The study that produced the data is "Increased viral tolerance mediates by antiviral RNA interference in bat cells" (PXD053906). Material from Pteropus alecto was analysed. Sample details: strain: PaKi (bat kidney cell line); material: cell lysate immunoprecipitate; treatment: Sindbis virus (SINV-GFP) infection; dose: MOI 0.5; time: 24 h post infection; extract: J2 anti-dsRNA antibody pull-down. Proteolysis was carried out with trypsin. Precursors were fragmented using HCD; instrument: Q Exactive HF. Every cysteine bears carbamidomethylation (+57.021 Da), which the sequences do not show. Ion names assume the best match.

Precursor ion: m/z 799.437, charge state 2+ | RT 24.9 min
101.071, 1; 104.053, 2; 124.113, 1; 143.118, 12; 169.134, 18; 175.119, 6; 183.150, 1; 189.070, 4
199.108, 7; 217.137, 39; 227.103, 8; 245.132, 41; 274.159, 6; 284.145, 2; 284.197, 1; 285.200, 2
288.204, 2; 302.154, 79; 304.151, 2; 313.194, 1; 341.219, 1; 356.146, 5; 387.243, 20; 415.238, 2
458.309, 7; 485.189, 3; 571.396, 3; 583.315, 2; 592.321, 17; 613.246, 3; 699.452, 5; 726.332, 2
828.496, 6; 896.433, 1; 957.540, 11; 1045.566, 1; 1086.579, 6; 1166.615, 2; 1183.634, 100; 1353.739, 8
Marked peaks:
- immonium Q, 101.071
- immonium M, 104.053
- y1, 175.119
- internal MG, 189.070
- internal PE-CO, 199.108
- a2, 217.137
- internal PE, 227.103
- b2, 245.132
- a3, 274.159
- b3-H2O, 284.145
- internal IGL, 284.197
- y2, 288.204
- b3, 302.154
- internal PEE, 356.146
- a4, 387.243
- b4, 415.238
- y4, 458.309
- internal PEEE, 485.189
- y5, 571.396
- y10-H2O++, 583.315
- y10++, 592.321
- internal PEEEQ, 613.246
- y6, 699.452
- internal PEEEQI, 726.332
- y7, 828.496
- y8, 957.540
- y9, 1086.579
- y10-NH3, 1166.615
- y10, 1183.634
- y12, 1353.739
Sequences that fit:
1) IMGIPEEEQIGLLR: confident
Calculated monoisotopic mass: 1596.8545 Da
Protein match: Myosin-9 (PAL_GLEAN10015410, L5KG11)
Residues: 328-341
Observed mass: 1596.859 Da
Residues whose order the peaks leave open: I1-M2, G11-L12